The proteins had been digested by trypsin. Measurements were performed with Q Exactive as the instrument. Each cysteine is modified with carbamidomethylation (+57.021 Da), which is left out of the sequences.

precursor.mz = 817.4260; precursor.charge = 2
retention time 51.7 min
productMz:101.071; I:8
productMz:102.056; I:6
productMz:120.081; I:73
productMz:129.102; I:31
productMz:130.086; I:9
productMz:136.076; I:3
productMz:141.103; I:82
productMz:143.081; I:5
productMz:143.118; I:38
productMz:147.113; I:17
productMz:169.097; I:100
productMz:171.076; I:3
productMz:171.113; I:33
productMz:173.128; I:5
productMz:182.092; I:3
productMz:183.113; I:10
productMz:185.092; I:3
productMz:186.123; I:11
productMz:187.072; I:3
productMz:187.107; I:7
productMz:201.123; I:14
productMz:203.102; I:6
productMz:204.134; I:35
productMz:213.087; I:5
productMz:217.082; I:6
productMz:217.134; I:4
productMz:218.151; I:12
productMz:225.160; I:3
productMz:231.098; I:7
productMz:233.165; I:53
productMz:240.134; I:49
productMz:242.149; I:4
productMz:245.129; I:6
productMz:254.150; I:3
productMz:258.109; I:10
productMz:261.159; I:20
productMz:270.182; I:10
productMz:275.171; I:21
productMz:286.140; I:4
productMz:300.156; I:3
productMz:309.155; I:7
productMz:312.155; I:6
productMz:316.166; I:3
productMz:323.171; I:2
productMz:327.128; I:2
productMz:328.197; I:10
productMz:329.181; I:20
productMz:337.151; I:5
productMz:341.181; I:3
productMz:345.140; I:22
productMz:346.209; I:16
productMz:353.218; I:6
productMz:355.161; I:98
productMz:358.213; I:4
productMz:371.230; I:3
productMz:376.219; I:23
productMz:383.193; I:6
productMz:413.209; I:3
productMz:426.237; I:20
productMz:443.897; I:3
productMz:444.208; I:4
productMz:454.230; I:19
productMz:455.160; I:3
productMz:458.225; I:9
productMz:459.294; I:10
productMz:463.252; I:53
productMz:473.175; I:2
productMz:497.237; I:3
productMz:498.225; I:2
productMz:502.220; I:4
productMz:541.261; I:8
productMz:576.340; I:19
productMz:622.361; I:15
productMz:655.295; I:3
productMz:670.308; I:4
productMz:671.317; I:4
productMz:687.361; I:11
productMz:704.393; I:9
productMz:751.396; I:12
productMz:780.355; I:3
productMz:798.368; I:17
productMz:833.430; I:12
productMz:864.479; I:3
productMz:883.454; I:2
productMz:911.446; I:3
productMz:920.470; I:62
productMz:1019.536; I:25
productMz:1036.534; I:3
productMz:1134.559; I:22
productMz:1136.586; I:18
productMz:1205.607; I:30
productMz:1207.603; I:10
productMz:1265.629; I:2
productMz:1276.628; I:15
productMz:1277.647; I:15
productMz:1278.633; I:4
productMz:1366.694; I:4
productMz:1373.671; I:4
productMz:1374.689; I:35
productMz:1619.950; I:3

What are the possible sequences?
IFPAADVSEQISTAGK - 99%

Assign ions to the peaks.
{"y1": 147.113, "y2": 204.134, "y3": 275.171, "y4": 376.219, "y5": 463.252, "y6": 576.340, "y7": 704.393, "y8": 833.430, "y9": 920.470, "y10": 1019.536, "y11": 1134.559, "y12": 1205.607, "y13": 1276.628, "y14": 1373.671, "b2": 261.159, "b3": 358.213, "y1-H2O": 129.102, "y1-NH3": 130.086, "y2-H2O": 186.123, "y2-NH3": 187.107, "a2": 233.165, "PAA internal": 240.134, "AAD internal": 258.109, "ADV internal": 286.140, "FPA internal": 316.166, "SEQ-H2O internal": 327.128, "QIS internal": 329.181, "SEQ internal": 345.140, "PAAD internal": 355.161, "VSEQ internal": 444.208, "PAADV internal": 454.230, "SEQI internal": 458.225, "PAADVS internal": 541.261, "imm(Q)": 101.071, "imm(E)": 102.056, "imm(F)": 120.081}

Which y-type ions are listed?
y1, y2, y3, y4, y5, y6, y7, y8, y9, y10, y11, y12, y13 and y14.

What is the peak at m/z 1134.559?
m/z 1134.559 is assigned as y11, that is, the last 11 residues (DVSEQISTAGK), charge 1+.

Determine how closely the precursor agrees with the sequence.
The error is +0.9 ppm, given a calculated m/z of 817.4252.

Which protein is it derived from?
Alpha-1,4 glucan phosphorylase (glgP, A0A0B7H314, Treponema phagedenis), residues 633 to 648; number of other genes with the same peptide: 1.